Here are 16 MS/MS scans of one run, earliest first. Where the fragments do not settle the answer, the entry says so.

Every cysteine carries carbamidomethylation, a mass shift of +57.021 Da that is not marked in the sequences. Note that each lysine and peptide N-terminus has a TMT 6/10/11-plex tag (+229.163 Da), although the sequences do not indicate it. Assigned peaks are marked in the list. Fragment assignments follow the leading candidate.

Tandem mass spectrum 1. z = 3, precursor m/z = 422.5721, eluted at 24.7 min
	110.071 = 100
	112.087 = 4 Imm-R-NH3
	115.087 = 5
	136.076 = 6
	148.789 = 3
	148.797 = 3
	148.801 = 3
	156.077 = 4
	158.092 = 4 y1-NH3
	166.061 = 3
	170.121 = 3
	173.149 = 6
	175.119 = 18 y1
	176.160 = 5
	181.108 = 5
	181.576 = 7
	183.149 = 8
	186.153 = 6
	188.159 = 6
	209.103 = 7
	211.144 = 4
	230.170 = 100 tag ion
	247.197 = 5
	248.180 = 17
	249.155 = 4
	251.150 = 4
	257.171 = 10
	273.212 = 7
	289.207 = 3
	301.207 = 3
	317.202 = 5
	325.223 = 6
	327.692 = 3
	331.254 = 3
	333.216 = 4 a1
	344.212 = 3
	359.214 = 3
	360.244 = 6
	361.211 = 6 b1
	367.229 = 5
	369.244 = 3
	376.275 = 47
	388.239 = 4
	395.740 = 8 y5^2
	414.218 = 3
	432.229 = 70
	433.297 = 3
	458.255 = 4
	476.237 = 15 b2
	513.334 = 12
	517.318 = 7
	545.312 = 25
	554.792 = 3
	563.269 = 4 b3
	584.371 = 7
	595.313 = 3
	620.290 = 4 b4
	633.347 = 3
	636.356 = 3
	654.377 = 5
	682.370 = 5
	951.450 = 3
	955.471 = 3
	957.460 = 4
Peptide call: MDSGNKR [90%]

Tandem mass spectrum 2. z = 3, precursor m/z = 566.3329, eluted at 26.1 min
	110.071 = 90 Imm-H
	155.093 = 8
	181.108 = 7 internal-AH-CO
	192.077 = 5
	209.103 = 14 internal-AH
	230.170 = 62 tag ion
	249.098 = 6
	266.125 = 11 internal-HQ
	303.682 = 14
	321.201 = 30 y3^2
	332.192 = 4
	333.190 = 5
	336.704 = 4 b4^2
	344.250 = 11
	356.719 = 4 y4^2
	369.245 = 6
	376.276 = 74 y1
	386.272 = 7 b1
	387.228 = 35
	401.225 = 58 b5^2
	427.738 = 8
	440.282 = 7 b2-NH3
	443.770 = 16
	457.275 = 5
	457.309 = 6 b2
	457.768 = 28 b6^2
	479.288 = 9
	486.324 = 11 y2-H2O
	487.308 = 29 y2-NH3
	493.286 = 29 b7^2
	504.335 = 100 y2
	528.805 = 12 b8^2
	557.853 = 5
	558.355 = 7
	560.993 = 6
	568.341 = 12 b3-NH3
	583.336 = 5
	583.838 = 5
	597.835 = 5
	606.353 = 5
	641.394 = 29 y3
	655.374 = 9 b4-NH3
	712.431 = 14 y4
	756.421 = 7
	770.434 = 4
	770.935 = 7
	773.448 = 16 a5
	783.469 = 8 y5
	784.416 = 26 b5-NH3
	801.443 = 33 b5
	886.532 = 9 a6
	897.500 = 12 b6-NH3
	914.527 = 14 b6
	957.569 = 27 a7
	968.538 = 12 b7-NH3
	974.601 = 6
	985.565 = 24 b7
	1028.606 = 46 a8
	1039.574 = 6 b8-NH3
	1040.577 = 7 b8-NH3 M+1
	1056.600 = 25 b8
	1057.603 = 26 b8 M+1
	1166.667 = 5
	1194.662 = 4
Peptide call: RAQSELAAHQK [99%]

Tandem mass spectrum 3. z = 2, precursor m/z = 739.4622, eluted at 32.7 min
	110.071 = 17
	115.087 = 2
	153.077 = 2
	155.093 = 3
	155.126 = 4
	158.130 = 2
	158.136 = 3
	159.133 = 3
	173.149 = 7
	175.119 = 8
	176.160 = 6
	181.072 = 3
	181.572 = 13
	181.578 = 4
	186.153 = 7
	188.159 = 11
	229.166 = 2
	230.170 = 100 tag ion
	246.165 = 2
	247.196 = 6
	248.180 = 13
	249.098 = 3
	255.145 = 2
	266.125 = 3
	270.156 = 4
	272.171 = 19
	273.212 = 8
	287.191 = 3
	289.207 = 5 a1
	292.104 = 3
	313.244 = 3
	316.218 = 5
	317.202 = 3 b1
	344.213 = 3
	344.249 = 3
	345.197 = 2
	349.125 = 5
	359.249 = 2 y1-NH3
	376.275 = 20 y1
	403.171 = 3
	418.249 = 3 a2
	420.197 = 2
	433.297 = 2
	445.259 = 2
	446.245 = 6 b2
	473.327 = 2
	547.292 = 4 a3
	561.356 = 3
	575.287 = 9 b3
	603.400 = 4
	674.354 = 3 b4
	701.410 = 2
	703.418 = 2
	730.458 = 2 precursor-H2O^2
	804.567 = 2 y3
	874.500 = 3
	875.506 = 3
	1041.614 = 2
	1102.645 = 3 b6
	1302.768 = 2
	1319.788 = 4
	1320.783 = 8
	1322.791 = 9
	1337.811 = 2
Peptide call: SEEVAKK [85%]; another sequence or form [15%]

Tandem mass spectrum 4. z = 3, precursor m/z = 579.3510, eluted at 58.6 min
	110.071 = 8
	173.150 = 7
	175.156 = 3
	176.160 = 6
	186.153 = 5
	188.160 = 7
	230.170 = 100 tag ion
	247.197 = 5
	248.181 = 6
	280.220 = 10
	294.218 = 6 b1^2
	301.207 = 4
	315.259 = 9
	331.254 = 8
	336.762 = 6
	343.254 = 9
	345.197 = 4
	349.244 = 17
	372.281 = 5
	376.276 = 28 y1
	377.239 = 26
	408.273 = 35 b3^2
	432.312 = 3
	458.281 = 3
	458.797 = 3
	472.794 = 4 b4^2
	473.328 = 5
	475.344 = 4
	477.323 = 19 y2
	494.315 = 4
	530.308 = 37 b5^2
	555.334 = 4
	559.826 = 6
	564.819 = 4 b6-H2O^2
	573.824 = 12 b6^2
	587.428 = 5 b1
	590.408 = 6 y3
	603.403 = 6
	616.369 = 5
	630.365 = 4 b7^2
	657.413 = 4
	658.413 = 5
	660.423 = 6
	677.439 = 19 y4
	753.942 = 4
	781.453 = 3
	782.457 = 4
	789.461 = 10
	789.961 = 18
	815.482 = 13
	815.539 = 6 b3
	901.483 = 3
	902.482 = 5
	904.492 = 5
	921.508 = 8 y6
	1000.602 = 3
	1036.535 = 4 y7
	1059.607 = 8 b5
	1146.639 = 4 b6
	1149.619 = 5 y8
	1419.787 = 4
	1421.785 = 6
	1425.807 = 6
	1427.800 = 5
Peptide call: KLDEDSLTK [99%]

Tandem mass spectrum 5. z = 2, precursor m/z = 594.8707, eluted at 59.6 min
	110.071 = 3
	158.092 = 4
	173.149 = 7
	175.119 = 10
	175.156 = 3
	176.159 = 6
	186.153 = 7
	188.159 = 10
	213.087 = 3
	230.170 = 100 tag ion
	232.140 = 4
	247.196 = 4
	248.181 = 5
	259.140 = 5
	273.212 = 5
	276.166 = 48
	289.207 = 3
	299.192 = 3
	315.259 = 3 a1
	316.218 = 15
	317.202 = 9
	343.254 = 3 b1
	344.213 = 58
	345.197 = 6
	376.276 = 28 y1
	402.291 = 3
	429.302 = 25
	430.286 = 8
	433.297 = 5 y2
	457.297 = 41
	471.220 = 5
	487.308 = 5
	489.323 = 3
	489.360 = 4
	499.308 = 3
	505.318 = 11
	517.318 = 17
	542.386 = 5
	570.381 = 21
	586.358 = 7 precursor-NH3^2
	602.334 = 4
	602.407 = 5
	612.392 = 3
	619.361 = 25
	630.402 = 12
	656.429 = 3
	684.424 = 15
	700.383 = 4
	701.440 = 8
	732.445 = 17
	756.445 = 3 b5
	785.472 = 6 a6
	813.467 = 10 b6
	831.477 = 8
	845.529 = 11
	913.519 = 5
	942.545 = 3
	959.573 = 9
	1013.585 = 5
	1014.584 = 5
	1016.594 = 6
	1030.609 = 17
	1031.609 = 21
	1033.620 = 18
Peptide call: LGLQDGK [40%]; another sequence or form [60%]

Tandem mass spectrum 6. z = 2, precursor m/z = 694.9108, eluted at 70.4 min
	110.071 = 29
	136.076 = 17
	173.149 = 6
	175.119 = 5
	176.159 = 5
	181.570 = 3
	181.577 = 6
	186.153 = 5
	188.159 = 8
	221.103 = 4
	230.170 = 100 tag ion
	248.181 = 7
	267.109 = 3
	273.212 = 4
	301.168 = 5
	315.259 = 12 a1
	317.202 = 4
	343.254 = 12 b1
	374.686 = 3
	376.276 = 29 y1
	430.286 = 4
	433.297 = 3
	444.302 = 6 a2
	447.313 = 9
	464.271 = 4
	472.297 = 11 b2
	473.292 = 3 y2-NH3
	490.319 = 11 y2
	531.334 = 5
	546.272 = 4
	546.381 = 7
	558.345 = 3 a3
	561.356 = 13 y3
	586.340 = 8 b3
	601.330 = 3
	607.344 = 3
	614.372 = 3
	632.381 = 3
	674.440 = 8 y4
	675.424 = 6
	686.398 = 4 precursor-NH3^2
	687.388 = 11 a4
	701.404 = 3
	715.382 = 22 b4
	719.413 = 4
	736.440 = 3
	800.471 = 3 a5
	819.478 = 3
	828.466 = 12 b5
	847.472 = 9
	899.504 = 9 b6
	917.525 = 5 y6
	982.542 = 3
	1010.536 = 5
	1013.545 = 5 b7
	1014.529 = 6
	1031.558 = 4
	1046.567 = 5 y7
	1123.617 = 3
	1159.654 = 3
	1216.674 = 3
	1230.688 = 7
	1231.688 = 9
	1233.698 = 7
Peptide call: LENELANK [50%]; LENEIANK [50%]

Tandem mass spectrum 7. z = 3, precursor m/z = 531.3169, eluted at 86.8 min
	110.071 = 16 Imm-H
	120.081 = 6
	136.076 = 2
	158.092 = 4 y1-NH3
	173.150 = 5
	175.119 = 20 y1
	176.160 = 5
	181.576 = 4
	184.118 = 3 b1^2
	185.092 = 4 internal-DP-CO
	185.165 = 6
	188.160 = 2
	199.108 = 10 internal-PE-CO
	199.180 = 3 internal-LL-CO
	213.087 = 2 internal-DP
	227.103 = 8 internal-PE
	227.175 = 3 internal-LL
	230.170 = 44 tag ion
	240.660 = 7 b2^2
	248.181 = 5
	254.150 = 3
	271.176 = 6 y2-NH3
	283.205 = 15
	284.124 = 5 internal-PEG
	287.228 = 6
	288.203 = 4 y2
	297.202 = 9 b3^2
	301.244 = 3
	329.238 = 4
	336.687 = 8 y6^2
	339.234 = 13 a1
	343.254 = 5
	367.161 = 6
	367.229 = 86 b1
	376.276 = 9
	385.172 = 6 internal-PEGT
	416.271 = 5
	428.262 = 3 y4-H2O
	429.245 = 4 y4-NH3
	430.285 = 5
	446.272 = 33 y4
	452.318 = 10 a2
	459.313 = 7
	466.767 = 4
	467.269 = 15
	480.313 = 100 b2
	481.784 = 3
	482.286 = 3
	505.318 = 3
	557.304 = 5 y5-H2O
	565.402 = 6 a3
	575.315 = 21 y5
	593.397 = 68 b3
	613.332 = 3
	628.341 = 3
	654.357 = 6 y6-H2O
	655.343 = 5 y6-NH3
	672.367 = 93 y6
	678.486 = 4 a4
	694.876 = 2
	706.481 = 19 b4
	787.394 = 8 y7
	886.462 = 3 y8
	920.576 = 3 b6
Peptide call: HLLLVDPEGTIR [99%]

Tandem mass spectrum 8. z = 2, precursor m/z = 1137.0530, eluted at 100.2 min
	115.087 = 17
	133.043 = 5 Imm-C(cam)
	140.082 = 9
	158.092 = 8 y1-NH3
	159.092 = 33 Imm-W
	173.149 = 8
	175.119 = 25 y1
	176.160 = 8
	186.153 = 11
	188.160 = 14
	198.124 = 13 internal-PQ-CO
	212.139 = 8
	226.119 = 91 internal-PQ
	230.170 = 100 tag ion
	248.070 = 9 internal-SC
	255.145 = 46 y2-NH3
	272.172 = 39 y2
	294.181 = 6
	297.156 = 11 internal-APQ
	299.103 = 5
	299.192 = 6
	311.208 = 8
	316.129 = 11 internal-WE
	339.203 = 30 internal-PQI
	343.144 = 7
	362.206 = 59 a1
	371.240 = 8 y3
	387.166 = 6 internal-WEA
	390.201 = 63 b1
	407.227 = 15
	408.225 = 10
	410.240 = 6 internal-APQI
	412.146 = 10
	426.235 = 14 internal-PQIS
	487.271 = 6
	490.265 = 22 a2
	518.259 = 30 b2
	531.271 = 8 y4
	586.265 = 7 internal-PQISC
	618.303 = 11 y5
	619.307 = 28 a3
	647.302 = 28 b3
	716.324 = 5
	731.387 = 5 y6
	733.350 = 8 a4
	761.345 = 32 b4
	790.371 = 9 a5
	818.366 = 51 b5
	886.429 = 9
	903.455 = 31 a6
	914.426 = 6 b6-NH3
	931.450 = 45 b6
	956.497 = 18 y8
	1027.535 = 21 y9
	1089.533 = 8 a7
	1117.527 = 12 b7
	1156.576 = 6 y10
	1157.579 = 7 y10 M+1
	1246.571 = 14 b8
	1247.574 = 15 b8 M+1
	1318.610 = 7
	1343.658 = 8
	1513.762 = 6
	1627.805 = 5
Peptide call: CQENGLWEAPQISCVPR [99%]

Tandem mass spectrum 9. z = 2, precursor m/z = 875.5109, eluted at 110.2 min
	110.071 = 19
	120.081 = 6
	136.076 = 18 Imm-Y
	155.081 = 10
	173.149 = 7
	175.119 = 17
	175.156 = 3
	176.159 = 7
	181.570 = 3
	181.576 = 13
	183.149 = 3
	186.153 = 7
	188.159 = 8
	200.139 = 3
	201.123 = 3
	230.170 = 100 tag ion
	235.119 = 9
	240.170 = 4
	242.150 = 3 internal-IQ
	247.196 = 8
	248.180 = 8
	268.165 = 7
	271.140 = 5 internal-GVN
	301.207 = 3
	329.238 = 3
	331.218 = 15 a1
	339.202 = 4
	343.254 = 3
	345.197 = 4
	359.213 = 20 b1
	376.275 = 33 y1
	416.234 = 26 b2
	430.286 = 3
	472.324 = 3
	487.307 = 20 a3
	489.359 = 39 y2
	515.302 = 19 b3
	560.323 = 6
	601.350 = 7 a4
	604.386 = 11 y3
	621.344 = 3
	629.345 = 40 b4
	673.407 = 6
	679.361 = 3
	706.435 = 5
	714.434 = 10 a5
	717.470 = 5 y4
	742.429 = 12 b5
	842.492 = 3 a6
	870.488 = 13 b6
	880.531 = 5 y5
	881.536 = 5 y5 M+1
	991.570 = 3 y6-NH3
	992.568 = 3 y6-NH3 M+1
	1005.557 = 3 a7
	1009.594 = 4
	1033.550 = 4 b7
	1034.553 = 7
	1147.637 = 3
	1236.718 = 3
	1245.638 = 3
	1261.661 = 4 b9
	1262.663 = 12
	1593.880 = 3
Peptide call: EGVNIQYLDLK [99%]

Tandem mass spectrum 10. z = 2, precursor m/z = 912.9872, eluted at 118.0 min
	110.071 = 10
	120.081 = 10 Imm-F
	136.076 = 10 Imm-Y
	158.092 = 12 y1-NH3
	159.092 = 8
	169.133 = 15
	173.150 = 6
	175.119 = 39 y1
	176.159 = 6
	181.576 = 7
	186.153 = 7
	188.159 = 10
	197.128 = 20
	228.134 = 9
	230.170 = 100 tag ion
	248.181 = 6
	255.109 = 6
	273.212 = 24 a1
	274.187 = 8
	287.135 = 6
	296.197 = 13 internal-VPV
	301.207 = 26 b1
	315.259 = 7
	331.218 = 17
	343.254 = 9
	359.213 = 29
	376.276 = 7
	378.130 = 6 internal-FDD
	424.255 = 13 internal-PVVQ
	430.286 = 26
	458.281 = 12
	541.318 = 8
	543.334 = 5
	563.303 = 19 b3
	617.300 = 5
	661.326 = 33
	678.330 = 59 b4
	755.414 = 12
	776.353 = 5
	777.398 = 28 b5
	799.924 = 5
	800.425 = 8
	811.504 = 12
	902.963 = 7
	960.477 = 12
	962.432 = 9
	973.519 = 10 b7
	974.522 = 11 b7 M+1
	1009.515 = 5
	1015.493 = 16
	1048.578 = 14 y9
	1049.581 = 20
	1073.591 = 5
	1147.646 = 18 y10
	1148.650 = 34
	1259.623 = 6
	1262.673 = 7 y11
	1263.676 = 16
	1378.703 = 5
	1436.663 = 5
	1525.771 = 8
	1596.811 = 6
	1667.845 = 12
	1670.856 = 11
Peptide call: AFDDVPVVQIYSSR [90%]

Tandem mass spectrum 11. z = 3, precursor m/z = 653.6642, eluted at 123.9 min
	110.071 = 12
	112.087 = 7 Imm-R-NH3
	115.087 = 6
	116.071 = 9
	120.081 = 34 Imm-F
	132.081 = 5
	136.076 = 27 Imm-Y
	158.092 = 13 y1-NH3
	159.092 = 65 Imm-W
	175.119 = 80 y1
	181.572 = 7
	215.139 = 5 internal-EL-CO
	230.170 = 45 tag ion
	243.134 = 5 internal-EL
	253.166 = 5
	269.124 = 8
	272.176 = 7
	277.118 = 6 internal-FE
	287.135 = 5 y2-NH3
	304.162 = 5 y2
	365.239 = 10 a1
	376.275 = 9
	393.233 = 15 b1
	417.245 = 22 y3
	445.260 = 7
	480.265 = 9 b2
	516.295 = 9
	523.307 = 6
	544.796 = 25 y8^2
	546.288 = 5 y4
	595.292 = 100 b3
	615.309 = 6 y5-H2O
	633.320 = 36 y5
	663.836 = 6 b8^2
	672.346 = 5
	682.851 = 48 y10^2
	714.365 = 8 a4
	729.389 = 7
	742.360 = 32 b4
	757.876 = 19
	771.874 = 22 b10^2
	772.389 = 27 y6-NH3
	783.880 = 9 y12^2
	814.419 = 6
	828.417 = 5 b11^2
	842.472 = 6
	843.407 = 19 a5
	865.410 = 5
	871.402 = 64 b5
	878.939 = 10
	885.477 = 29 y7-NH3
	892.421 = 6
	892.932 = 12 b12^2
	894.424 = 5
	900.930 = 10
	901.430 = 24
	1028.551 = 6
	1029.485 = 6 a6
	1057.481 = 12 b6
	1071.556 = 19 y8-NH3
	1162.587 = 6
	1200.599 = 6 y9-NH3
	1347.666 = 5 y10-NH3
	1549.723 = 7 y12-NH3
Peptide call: YSDFEWLRSELER [99%]

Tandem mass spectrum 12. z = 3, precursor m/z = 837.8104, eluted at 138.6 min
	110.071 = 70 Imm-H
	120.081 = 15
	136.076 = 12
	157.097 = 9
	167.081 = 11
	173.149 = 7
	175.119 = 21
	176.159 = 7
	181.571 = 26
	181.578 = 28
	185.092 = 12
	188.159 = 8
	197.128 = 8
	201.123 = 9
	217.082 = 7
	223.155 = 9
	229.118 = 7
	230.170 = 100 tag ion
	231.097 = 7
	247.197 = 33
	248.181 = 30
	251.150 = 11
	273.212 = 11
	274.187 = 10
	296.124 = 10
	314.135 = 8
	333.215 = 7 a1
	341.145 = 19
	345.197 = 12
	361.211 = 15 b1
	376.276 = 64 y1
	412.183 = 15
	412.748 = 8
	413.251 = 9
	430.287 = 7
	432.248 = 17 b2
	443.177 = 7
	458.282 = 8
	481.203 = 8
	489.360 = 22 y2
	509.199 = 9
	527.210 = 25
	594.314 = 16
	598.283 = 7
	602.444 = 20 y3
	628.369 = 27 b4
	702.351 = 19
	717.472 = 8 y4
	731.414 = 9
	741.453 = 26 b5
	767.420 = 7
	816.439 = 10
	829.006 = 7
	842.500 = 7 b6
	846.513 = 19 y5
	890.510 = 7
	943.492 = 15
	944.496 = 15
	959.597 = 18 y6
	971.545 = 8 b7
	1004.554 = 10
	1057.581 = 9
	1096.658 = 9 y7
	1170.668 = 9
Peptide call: MAPVITEETTLHLEDIIK [99%]

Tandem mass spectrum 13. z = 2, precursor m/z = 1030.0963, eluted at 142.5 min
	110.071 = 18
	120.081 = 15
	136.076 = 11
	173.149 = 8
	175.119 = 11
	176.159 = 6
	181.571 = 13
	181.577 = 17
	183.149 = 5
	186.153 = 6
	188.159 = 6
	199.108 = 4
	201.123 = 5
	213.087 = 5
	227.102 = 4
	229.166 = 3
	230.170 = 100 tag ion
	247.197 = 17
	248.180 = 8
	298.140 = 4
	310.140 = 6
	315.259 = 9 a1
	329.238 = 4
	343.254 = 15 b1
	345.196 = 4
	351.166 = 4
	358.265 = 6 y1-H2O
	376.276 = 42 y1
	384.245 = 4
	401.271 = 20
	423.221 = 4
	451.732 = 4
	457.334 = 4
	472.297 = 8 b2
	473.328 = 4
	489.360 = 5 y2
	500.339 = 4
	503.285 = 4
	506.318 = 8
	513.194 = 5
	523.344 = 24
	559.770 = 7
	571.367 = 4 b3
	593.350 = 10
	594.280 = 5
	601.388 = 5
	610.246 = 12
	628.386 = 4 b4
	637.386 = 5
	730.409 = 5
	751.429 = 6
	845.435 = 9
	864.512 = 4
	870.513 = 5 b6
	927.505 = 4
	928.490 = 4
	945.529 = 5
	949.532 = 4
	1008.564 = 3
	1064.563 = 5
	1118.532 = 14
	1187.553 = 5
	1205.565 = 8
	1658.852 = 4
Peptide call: LEVGLEQQAELMLK [99%]
Looks chimeric with: IYSHDGTDSPPDANDVVVILNNFK [z=3] - b2 506.318, y2 523.344, b3 593.350, y3 637.386, b4 730.409, y4 751.429, b5 845.435, y5 864.512, b8 1118.532, b9 1205.565

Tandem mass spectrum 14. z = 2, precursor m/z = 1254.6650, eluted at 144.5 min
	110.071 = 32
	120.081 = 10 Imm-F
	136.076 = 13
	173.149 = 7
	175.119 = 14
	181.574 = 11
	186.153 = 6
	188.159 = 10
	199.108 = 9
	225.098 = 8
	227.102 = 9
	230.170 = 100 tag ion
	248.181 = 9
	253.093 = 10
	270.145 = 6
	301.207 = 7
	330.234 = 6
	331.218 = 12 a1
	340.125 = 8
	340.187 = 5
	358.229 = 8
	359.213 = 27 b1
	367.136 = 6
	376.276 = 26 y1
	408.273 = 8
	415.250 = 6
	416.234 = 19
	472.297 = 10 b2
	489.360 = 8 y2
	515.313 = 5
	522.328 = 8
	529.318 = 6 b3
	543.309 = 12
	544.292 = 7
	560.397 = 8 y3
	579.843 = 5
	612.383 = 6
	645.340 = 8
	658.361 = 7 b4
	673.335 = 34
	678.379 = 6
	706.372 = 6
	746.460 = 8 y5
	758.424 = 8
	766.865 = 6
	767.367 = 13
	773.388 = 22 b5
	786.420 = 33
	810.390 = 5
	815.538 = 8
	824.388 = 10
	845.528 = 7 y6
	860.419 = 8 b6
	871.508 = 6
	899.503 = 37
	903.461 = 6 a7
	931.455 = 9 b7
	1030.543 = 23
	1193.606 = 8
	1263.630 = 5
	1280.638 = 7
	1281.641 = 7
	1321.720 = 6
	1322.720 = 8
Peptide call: ELGEDSAFGNSLVDVGEALK [99%]

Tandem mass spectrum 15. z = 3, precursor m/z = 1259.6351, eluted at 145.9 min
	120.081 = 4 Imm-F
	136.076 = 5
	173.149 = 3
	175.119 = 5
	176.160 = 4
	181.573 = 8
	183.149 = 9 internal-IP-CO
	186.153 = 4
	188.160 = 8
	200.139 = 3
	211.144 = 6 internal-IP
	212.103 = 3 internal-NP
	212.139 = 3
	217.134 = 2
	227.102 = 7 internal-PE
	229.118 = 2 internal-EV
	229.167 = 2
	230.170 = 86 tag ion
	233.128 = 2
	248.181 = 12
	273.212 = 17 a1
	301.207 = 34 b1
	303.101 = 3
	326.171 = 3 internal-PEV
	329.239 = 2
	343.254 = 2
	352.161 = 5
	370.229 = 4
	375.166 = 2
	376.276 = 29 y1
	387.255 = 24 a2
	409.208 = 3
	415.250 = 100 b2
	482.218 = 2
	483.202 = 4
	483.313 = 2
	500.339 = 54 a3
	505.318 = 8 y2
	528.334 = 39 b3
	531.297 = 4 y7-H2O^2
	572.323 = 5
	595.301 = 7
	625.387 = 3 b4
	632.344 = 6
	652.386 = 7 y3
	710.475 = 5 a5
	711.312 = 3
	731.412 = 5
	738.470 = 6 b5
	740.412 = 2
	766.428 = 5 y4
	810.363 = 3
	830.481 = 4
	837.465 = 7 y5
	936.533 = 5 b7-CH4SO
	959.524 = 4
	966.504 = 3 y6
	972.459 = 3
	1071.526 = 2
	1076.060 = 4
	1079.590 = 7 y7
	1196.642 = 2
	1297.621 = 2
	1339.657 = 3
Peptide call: ANIPIM[+15.9949]DTGENPEVPFPRDMIDLEANFEK [60%]; ANIPIMDTGENPEVPFPRDM[+15.9949]IDLEANFEK [30%]

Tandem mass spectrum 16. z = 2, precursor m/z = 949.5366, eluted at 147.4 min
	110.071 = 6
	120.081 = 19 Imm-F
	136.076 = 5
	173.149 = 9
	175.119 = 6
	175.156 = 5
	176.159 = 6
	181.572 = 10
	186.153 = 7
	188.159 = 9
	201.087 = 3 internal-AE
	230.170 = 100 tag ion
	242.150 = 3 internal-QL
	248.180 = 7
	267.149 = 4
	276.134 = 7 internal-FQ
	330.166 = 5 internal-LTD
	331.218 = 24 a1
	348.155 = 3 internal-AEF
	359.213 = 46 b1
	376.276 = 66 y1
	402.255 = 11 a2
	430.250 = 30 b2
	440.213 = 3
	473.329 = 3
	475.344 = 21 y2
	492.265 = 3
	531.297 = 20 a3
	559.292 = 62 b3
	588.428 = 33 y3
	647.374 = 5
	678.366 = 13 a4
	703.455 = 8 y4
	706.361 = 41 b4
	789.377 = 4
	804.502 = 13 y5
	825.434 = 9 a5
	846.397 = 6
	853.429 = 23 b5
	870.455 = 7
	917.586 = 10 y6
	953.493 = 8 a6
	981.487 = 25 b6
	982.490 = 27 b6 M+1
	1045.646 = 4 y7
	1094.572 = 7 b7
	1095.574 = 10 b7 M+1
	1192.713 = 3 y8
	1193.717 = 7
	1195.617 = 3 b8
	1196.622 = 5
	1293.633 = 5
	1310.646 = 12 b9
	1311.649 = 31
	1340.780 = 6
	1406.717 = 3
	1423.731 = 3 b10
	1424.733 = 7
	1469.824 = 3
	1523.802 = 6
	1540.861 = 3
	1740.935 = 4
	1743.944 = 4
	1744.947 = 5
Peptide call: EAEFFQLTDLVK [99%]

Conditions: Organism: Mus musculus. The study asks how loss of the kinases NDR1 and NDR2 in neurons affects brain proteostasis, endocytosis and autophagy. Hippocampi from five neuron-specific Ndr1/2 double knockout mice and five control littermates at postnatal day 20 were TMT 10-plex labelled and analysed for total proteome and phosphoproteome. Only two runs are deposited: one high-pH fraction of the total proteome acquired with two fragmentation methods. Experimental condition: strain: C57BL/6J background; material: hippocampus; time: postnatal day 20; extract: total proteome (phospho-enrichment flow-through), high-pH reversed-phase fraction; tmt mix: 5 control and 5 Ndr1/2 double knockout hippocampi; fraction: high-pH fraction 4. Enzyme: trypsin. Fragmentation was carried out by HCD, with Orbitrap Eclipse as the instrument.